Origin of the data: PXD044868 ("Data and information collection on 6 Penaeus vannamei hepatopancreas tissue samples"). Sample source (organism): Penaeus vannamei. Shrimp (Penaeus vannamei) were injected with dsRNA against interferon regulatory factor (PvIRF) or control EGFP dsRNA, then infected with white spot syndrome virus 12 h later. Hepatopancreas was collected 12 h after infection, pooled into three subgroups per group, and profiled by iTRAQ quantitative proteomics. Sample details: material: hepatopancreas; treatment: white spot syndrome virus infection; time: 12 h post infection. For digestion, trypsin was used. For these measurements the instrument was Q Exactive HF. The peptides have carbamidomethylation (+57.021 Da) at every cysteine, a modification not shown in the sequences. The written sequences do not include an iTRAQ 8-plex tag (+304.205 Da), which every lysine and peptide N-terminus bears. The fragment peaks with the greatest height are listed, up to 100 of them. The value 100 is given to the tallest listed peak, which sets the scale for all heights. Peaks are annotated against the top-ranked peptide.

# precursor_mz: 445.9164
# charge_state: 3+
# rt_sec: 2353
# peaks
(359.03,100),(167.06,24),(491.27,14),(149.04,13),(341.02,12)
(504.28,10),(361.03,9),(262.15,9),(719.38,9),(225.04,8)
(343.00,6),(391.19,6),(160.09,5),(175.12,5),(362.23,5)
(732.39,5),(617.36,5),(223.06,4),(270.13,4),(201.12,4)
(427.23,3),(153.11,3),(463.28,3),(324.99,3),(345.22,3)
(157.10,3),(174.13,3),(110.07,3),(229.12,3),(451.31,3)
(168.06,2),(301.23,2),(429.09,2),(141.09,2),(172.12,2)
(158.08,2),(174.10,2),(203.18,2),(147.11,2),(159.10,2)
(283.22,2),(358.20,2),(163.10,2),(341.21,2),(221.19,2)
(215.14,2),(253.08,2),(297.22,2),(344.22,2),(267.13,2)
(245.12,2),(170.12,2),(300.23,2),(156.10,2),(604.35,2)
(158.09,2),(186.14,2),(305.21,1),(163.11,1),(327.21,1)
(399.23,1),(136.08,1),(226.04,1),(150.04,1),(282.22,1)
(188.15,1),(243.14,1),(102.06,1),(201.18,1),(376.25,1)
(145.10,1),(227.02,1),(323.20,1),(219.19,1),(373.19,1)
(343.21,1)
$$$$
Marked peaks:
ion	m/z
imm(E)	102.06
y1-NH3	158.09
y1	175.12
y2-NH3	245.12
y2	262.15
b1	362.23
y3-H2O	373.19
y3	391.19
a2	463.28
b2	491.27
y4	504.28
b3	604.35
y5	617.36
b4	719.38
y6	732.39
Top hit: GEIDILESR (prob. 99%)
Mods: only the fixed ones; Error: -5.6 ppm; Share of listed intensity explained: 21%; Residues the ladder does not order: none